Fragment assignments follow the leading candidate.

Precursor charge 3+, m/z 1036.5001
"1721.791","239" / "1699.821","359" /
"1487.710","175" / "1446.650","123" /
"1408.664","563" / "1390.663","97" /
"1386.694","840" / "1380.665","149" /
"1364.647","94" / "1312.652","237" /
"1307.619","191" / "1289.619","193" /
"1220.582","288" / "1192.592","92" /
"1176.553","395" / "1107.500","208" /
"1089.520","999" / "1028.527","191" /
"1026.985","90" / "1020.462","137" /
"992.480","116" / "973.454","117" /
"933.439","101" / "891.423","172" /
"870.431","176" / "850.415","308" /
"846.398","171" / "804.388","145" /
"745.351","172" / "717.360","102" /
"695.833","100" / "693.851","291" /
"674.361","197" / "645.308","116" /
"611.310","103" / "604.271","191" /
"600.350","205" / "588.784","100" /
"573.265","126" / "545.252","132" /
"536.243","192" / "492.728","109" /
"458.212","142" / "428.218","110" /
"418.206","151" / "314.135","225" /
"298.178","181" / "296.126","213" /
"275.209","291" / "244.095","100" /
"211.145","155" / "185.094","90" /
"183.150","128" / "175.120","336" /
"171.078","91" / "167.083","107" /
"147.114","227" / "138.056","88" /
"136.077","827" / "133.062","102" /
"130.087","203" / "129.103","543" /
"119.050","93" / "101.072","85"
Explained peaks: y1 = 133.062; y3 = 418.206; y5 = 604.271; y6 = 717.360; y7 = 804.388; y8 = 891.423; y9 = 992.480; y10 = 1089.520; y11 = 1176.553; y11++ = 588.784; y13 = 1386.694; y13++ = 693.851; y16 = 1699.821; y16++ = 850.415; b5 = 573.265; b7 = 745.351; b8 = 846.398; b9 = 933.439; b10 = 1020.462; b11 = 1107.500; b12 = 1220.582; b13 = 1307.619; b14 = 1408.664; b17 = 1721.791; b9-H2O++ = 458.212; b14-H2O = 1390.663; b14-H2O++ = 695.833; b15-H2O = 1487.710; a12 = 1192.592; a14 = 1380.665; internal-PS-H2O = 167.083; internal-PL-CO = 183.150; internal-PS = 185.094; internal-PL = 211.145; internal-PSE-H2O = 296.126; internal-PLS = 298.178; internal-PSE = 314.135; internal-PSEPLS = 611.310
Ranking:
1. RN[Deamidated]SVDTATSSSLSTPSEPLSPTSSLGEERN, probability 99%
Mods: deamidation on N2 | Chemical formula: C125H207N37O55 | Calculated monoisotopic mass: 3106.4538 Da | Share of listed intensity explained: 62% | Protein's organism: Homo sapiens | Observed mass: 3106.478 Da

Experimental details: Species of origin: Homo sapiens. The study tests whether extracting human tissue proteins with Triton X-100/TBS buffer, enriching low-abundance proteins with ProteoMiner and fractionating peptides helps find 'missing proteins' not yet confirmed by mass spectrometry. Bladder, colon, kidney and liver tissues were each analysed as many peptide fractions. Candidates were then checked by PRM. Sample details: material: kidney tissue; method: LC-MS/MS, Q Exactive HF. The experiment used HCD for fragmentation.